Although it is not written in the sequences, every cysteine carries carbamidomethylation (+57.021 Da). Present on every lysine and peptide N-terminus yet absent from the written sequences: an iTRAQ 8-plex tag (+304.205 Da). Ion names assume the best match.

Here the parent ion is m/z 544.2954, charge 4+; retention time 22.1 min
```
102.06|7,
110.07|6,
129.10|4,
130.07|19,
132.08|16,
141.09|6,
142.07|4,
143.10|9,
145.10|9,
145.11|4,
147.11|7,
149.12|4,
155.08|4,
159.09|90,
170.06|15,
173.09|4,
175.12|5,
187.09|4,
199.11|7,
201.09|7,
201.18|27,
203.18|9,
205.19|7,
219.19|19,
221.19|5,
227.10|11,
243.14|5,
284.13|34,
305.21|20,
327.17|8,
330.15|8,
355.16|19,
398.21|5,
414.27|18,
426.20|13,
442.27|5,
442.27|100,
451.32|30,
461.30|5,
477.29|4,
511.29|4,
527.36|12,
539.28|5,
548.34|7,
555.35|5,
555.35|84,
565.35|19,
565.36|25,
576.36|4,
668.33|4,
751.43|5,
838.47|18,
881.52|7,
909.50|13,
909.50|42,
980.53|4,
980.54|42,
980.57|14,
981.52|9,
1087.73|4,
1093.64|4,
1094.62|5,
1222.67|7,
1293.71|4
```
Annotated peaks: y1+ at 451.32 | y2+ at 565.36 | y3+ at 751.43 | b1+ at 442.27 | b2+ at 555.35 | b5+ at 838.47 | b6+ at 909.50 | b7+ at 980.54 | b8+ at 1093.64 | b9+ at 1222.67 | b10+ at 1293.71 | y2-NH3+ at 548.34 | a1+ at 414.27 | a2+ at 527.36 | int(EA-CO) at 173.09 | int(PE-CO) at 199.11 | int(EA) at 201.09 | int(PE) at 227.10 | int(LE) at 243.14 | int(PEG) at 284.13 | int(PEGA) at 355.16 | int(PEGAA) at 426.20 | int(PEGAAL) at 539.28 | imm(E) at 102.06 | imm(H) at 110.07 | imm(W) at 159.09 | cleaved tag at 305.21
Likeliest peptide: HIPEGAALEAEWNK with an M+1 precursor
ID confidence: 0.90
Bonds covered: 11 of 13 | Precursor neutral mass: 2173.152 Da (M+1 peak) | Stretches of unproven order: P3-G5

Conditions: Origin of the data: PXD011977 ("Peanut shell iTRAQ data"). The sample comes from Arachis hypogaea. Sample details: run type: fraction series; material: shell; extract: high-pH reversed-phase peptide fraction; itraq channels: mixed treatment conditions. Proteins were proteolysed with trypsin. Acquisition was done on TripleTOF 5600.